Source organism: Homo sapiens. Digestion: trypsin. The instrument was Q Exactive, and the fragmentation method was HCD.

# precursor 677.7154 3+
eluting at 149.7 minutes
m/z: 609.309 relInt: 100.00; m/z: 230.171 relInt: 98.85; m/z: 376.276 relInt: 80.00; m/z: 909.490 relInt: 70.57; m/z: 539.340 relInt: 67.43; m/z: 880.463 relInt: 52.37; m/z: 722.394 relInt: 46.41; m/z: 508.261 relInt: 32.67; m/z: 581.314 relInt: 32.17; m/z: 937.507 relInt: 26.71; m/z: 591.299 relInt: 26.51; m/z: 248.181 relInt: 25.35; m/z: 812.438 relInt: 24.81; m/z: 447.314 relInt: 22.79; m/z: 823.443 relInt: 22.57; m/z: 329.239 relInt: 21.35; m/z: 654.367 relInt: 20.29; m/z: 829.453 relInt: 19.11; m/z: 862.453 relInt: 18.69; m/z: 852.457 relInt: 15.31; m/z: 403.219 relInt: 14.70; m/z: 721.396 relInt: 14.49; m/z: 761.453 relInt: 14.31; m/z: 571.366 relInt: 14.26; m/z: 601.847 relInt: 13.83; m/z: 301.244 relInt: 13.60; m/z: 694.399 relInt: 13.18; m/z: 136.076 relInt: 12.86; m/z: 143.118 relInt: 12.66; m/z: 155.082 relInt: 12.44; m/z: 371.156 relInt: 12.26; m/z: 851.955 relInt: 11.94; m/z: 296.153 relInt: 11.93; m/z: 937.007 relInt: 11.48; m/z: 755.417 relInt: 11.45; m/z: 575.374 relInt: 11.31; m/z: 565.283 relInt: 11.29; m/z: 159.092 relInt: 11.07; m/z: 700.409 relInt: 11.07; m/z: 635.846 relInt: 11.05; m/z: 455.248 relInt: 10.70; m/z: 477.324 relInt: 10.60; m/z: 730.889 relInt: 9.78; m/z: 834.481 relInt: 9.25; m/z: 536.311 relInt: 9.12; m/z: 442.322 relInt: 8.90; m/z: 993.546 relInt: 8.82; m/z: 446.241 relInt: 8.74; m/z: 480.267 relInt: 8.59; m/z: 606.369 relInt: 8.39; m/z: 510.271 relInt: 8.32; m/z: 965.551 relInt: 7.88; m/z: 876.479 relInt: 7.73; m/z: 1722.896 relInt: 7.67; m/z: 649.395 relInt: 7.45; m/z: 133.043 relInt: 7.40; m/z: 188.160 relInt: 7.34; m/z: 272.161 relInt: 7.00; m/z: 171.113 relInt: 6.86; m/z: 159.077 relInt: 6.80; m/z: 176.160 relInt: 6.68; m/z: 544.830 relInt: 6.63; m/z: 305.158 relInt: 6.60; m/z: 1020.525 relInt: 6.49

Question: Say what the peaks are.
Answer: 159.092 is imm W | 230.171 is tag ion | 301.244 is a1 | 329.239 is b1 | 376.276 is y1 | 442.322 is b2 | 447.314 is y2 | 571.366 is b3 | 575.374 is y3 | 601.847 is y8(2+) | 635.846 is b9(2+) | 700.409 is b4 | 730.889 is y10(2+) | 761.453 is y4 | 829.453 is b5 | 851.955 is y12(2+) | 852.457 is y12(2+) 13C | 876.479 is y5

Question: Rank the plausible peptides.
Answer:
#1 [TMT6plex]-VLEEELGRDWQAK[TMT6plex]	99%

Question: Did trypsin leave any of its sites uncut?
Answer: 1, namely after R8.